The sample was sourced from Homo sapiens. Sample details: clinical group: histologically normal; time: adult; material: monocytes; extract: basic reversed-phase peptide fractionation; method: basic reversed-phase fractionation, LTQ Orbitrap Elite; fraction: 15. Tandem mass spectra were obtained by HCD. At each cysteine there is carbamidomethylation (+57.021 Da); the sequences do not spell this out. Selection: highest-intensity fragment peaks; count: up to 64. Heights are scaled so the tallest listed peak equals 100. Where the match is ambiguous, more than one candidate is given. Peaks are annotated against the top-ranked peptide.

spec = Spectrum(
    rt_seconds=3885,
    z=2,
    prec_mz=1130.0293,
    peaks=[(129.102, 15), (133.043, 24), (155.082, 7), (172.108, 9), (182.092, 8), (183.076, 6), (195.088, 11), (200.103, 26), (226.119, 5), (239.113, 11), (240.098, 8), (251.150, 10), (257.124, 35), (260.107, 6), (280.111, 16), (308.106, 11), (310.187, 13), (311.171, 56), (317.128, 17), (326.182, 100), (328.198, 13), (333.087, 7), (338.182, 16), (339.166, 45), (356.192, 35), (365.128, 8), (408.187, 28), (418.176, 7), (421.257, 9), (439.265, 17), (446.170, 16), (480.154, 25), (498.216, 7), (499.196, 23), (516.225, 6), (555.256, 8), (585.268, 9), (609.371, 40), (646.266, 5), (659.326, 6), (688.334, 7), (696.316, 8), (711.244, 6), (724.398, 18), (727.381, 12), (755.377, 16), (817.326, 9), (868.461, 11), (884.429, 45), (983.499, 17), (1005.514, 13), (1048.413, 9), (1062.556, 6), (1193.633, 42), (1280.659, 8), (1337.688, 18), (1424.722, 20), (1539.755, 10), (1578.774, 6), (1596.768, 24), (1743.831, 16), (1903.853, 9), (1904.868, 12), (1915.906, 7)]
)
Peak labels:
y3 +HGI: 326.18
y4 +I: 439.27
y6 +GL: 609.37
y7 +N(deam): 724.40
y8 +C: 884.43
y9 +V: 983.50
y11 +PL: 1193.63
y12 +S: 1280.66
y13 +G: 1337.69
y14 +S: 1424.72
y15 +D: 1539.76
y16 +G: 1596.77
y17 +F: 1743.83
y18 +C: 1903.85
b2 +QA: 200.10
b3 +G: 257.12
b4 +V: 356.19
b5 +C: 516.23
y4-18: 421.26
b2-18: 182.09
b2-17: 183.08
b3-18: 239.11
b3-17: 240.10
b4-18: 338.18
b4-17: 339.17
b5-18: 498.22
b5-17: 499.20
b6-17: 646.27
b8-18: 817.33
b11-18: 1048.41
a2: 172.11
a4: 328.20
internal HG: 195.09
internal IH: 251.15
internal VC: 260.11
internal CF-28: 280.11
internal CF: 308.11
internal GVC: 317.13
internal CN(deam)G: 333.09
internal CFG: 365.13
internal CN(deam)GL: 446.17
internal CFGD: 480.15
internal PLVCN(deam): 585.27
imm. C(cam): 133.04
y18 isotope: 1904.87
Interpretation: QAGVCFGDSGSPLVCN(deam)GLIHGI, 0.99
Error: -0.9 ppm; Intensity explained: 78%; From protein: Neutrophil elastase (ELANE, P08246); Taxon: Homo sapiens; Stretches of unproven order: Q1-A2, P12-L13, G17-L18, H20-I22